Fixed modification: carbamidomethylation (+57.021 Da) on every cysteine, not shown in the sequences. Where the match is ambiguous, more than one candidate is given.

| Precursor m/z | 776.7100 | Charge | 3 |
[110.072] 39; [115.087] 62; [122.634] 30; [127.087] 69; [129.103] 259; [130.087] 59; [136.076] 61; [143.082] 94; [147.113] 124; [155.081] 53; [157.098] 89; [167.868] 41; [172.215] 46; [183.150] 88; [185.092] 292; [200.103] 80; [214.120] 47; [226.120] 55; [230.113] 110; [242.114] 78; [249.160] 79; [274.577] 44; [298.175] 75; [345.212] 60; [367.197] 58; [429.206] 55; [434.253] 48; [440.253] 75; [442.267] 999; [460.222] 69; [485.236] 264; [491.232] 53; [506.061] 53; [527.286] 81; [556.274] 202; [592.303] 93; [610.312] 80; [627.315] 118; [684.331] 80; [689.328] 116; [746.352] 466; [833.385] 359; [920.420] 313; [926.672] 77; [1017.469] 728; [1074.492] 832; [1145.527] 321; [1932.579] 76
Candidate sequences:
#1 AASPLSTPTSAQAAGPSSGSCPPTK | secure, 99%
Mods: only the fixed ones; Formula: C96H158N28O37S; Intensity explained: 83%; Bonds covered: 14 of 24; Stretches of unproven order: P4-L5, T7-A13, S20-C21, P23-T24
Identified fragments:
y4	442.267
y11	1074.492
y10	1017.469
y7	746.352
y8	833.385
y12	1145.527
y9	920.420
int. SP	185.092
int. PTSAQ	485.236
y1-H2O	129.103
int. PTSAQA	556.274
y1	147.113
y6	689.328
b3	230.113
b2	143.082
int. SP-CO	157.098
b6	527.286
int. AQ	200.103
int. GPS	242.114
int. SPL	298.175
b5	440.253
int. GP-CO	127.087
a2	115.087
y3	345.212
y1-NH3	130.087
int. AGP	226.120
int. GP	155.081

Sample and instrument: The sample was taken from Homo sapiens. Recorded for this sample: strain: HEK293T; material: cells; method: Q Exactive, data-dependent MS/MS. Fragment ions were generated by HCD.